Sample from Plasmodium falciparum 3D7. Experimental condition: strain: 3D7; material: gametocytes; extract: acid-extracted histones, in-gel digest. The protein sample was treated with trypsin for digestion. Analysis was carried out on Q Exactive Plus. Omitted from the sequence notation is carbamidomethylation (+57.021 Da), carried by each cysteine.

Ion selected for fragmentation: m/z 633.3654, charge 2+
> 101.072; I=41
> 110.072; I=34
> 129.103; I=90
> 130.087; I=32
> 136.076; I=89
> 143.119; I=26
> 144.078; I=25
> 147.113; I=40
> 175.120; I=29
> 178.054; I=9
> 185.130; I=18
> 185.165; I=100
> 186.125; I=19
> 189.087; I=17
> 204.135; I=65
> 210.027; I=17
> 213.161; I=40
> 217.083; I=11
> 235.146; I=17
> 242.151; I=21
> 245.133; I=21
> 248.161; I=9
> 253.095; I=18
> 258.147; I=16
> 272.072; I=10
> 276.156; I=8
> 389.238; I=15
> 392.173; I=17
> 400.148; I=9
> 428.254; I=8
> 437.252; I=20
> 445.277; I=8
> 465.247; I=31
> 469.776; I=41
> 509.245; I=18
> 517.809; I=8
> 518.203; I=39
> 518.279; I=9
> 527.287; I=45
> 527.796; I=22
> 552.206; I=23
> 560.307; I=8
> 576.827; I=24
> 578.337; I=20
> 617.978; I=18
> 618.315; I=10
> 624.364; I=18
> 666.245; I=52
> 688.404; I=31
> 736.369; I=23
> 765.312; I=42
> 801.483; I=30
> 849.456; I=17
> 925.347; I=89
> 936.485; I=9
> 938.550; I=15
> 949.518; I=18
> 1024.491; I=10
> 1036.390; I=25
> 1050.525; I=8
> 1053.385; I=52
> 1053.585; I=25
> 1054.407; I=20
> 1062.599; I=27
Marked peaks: 147.113 is y1 +K; 204.135 is y2 +G; 445.277 is y4 +QI; 560.307 is y5 +D; 688.404 is y6 +K; 801.483 is y7 +I; 938.550 is y8 +H; 469.776 is y8^2; 1053.585 is y9 +D; 527.287 is y9^2; 576.827 is y10^2 +V; 213.161 is b2 +LV; 465.247 is b4 +DH; 578.337 is b5 +I; 949.518 is b8 +KDQ; 1062.599 is b9 +I; 129.103 is y1-18; 130.087 is y1-17; 186.125 is y2-18; 428.254 is y4-17; 518.279 is y9-18^2; 185.165 is a2; 437.252 is a4; 624.364 is precursor-18^2; 101.072 is imm(Q); 110.072 is imm(H)
Match: LVDHIKDQIGK (very strong)
Chemical formula: C56H96N16O17; Error: +1.8 ppm; Matched intensity: 49%; Cleavages seen: 10 of 10